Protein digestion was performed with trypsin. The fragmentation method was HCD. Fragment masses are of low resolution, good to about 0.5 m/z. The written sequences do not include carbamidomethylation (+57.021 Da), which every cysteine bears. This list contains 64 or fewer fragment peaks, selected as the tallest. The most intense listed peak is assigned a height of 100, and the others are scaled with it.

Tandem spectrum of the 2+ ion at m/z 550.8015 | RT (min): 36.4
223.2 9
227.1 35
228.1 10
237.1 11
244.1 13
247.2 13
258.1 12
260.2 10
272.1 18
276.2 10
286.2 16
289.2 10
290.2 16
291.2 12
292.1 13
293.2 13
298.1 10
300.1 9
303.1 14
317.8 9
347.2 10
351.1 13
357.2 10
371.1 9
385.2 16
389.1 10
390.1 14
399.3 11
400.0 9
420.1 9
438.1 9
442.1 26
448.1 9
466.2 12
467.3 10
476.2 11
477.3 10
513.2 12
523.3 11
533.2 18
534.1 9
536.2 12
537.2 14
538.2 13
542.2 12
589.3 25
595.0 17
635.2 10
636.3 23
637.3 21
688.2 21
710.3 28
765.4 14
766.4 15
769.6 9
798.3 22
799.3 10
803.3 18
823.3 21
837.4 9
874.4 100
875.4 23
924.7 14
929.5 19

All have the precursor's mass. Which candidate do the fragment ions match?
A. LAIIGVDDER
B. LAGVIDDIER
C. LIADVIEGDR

Option: C; peptide: LIADVIEGDR. The counts of b and y ions that match are 3 for A, 0 for B and 10 for C.

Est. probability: 99%
Explained peaks:
y2 290.2
y3 347.2
y4 476.2
y5 589.3
y6 688.2
y7 803.3
y8 874.4
b2 227.1
b3 298.1
y2-H2O 272.1
a4 385.2
y8 isotope 875.4